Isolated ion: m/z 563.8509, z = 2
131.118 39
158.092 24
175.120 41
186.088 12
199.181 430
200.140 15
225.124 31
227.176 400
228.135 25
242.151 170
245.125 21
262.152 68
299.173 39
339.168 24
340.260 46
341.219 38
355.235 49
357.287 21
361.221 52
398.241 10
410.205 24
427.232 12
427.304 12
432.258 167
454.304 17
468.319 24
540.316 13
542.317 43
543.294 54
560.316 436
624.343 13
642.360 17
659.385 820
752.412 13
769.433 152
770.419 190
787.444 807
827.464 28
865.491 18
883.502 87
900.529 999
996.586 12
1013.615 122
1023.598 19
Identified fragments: y1 +R at 175.120, y2 +S at 262.152, y3 +V at 361.221, y4 +A at 432.258, y5 +Q at 560.316, y6 +V at 659.385, y7 +Q at 787.444, y8 +L at 900.529, y9 +L at 1013.615, b2 +LL at 227.176, b3 +L at 340.260, b4 +Q at 468.319, y1-NH3 at 158.092, y2-NH3 at 245.125, y5-NH3 at 543.294, y6-NH3 at 642.360, y7-H2O at 769.433, y7-NH3 at 770.419, y8-NH3 at 883.502, y9-NH3 at 996.586, a2 at 199.181, internal QV-CO at 200.140, internal QV at 228.135, internal LQ at 242.151, internal VQA at 299.173, internal LQV at 341.219, internal LLQ at 355.235, internal VQAV at 398.241, internal QVQA at 427.232, internal LLQV at 454.304
Peptide: LLLQVQAVSR, probability 99%
Theoretical neutral mass: 1125.6870 Da | Mass error: +0.2 ppm | Intensity explained: 95% | Bond coverage: 9 of 9 | Measured neutral mass: 1125.687 Da

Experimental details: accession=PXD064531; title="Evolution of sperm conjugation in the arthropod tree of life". Conditions of this sample: organism: Cuerna striata; material: spermatostyles (pooled from several males); extract: SDS-PAGE gel slice, in-gel tryptic digest; fraction: gel slice 4. Proteolytic enzyme: trypsin. Tandem mass spectra were obtained on Orbitrap Fusion Lumos.